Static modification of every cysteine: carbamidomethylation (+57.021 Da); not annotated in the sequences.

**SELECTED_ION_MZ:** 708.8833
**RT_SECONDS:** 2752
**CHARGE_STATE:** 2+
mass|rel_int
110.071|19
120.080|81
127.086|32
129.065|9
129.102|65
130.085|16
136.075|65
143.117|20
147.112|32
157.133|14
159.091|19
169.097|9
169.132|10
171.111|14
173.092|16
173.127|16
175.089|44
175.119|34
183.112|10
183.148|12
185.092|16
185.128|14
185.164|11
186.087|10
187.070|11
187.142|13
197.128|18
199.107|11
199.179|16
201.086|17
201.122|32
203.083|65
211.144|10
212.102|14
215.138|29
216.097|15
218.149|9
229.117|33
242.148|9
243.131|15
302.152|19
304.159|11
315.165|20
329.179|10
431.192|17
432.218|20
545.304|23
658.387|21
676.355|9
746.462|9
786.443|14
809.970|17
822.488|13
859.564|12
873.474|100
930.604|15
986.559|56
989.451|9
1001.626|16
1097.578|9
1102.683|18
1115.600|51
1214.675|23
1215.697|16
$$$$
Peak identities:
y1 +R: 175.119
y2 +E: 304.159
y3 +Q: 432.218
y4 +L: 545.304
y5 +L: 658.387
y6 +Q: 786.443
y7 +S: 873.474
y8 +I: 986.559
y9 +E: 1115.600
y10 +V: 1214.675
b2 +AM: 203.083
b3 +V: 302.152
b4 +E: 431.192
y9-H2O: 1097.578
a2: 175.089
int. ISQ: 329.179
Best candidate: AMVEISQLLQER (very high)
Elemental formula: C60H105N17O20S | Calculated monoisotopic mass: 1415.7442 Da | Precursor mass error: +5.5 ppm | Precursor neutral mass: 1415.752 Da

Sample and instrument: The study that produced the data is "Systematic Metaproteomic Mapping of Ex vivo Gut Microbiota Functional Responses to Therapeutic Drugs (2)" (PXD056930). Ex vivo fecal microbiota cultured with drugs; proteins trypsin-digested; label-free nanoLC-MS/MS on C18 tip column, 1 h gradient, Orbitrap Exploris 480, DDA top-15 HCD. Experimental condition: organism: human gut metagenome; material: feces (ex vivo cultured gut microbiota). The proteins underwent trypsin digestion. MS instrument: Orbitrap Exploris 480 | fragmentation: HCD.